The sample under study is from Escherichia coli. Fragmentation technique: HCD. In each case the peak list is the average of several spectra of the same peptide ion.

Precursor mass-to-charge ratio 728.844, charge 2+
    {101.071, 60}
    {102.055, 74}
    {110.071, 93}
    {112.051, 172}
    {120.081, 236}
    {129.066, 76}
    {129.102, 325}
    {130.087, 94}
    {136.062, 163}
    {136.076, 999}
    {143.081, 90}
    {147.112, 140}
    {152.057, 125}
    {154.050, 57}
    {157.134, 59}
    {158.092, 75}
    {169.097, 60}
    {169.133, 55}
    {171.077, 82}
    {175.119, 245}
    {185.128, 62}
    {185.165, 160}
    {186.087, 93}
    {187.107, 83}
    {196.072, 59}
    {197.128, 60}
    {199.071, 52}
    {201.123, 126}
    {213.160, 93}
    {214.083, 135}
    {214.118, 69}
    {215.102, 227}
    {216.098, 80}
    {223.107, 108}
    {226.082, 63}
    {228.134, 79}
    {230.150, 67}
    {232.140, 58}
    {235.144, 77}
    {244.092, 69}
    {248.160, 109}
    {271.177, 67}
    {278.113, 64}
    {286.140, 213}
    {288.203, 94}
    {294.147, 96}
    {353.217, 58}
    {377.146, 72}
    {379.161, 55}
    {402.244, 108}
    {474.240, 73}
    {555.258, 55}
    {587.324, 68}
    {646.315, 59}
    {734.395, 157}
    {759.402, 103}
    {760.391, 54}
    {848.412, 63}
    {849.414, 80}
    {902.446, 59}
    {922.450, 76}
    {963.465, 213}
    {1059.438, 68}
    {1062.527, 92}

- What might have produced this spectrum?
  - GSSYVNDFLNQGR - near certain

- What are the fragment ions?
  - immonium Q, 101.071
- immonium F, 120.081
- immonium Y, 136.076
- y1-NH3+, 158.092
- y1+, 175.119
- b3-H2O+, 214.083
- y2+, 232.140
- b4-H2O+, 377.146
- y4+, 474.240
- y5+, 587.324
- y6+, 734.395
- y7+, 849.414
- y8+, 963.465
- y9+, 1062.527

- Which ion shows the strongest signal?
  m/z 136.076, ion immonium Y, the immonium ion of tyrosine.